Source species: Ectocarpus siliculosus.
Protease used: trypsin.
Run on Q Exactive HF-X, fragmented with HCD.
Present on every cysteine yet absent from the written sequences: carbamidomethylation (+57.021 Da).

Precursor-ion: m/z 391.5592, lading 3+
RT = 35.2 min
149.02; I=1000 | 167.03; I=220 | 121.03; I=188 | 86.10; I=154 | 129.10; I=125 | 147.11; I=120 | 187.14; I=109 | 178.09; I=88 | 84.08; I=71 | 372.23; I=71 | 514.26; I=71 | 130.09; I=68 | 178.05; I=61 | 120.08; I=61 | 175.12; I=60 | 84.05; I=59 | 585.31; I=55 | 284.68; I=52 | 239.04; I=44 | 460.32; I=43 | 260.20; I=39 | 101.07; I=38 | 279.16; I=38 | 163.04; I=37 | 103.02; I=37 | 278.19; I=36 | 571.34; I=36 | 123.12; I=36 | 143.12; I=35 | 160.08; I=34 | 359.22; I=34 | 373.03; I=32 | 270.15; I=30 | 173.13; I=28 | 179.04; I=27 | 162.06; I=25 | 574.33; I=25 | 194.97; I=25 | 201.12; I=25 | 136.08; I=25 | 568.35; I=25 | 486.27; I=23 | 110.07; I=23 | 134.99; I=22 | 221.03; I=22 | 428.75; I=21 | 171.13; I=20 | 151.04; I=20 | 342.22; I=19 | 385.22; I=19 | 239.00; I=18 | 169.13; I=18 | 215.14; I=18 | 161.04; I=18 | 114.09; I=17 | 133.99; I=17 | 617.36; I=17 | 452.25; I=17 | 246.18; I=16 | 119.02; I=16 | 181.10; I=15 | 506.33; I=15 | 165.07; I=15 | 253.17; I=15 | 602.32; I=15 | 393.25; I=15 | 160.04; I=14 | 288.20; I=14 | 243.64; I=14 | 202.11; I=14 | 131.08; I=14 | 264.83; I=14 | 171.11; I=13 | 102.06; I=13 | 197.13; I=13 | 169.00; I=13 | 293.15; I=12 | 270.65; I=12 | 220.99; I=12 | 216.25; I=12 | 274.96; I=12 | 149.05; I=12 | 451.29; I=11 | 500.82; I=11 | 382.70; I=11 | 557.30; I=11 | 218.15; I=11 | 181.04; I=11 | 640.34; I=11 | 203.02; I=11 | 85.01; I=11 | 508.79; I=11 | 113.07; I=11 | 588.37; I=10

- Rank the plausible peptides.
  LRDEAQSLLK [99%]

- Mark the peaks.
  86.10 [imm(L/I)], 129.10 [y(1)-H2O], 147.11 [y(1)], 187.14 [y(3)++], 84.08 [imm(K-NH3)], 514.26 [b(4)], 130.09 [y(1)-NH3], 84.05 [imm(E-H2O)], 585.31 [b(5)], 460.32 [y(4)], 260.20 [y(2)], 101.07 [imm(Q)], 571.34 [y(5)-NH3], 486.27 [a(4)], 385.22 [b(3)], 452.25 [y(8)++], 253.17 [b(2)-NH3], 102.06 [imm(E)], 293.15 [b(5)++], 588.37 [y(5)]

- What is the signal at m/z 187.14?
  The ion y(3)++ accounts for m/z 187.14: the last 3 residues (LLK), charge 2+.

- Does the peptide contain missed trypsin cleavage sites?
  1 (after R2).

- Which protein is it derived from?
  Uncharacterized protein (Esi_0094_0064, D7G920), residues 80 to 89.